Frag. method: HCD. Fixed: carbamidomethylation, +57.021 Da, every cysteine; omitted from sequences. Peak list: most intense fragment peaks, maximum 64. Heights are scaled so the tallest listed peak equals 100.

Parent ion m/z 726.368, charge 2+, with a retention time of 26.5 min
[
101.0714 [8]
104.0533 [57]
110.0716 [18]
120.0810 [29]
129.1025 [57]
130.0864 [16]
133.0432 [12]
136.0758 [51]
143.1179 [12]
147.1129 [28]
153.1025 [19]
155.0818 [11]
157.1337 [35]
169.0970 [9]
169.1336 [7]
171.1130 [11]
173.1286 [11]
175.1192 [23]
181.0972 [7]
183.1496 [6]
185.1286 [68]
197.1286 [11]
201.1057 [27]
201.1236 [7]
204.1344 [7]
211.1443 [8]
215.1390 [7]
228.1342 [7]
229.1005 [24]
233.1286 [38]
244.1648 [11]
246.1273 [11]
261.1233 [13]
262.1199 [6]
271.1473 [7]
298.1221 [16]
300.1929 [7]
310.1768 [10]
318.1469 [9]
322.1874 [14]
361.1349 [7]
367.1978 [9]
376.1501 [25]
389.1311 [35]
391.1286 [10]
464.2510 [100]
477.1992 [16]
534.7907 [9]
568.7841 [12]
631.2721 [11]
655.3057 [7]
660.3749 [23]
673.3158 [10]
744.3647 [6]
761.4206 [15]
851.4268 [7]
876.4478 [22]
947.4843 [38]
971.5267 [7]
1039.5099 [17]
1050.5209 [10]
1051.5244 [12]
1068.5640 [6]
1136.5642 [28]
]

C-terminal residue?
K, that is, lysine.

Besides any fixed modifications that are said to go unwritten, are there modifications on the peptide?
No modification to report.

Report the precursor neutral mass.
With 1.00728 as the proton mass, (m/z − 1.00728) × 2 = 1450.721 Da.

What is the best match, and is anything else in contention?
LAMPYDTPVPGYK (99%)

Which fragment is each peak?
104.0533 = immonium M, 129.1025 = y1-H2O, 130.0864 = y1-NH3, 136.0758 = immonium Y, 147.1129 = y1, 155.0818 = PG internal, 157.1337 = a2, 169.1336 = PV-CO internal, 185.1286 = b2, 197.1286 = PV internal, 201.1057 = MP-CO internal, 229.1005 = MP internal, 233.1286 = PY-CO internal, 261.1233 = PY internal, 310.1768 = y2, 318.1469 = PGY internal, 367.1978 = y3, 376.1501 = PYD internal, 464.2510 = y4, 477.1992 = PYDT internal, 568.7841 = y10++, 660.3749 = y6, 673.3158 = PYDTPV internal, 761.4206 = y7, 876.4478 = y8, 1039.5099 = y9, 1136.5642 = y10

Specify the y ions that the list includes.
y1, y2, y3, y4, y6, y7, y8, y9 and y10.

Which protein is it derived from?
Glycogen phosphorylase, brain form (PYGB, P11216), residues 223 to 235.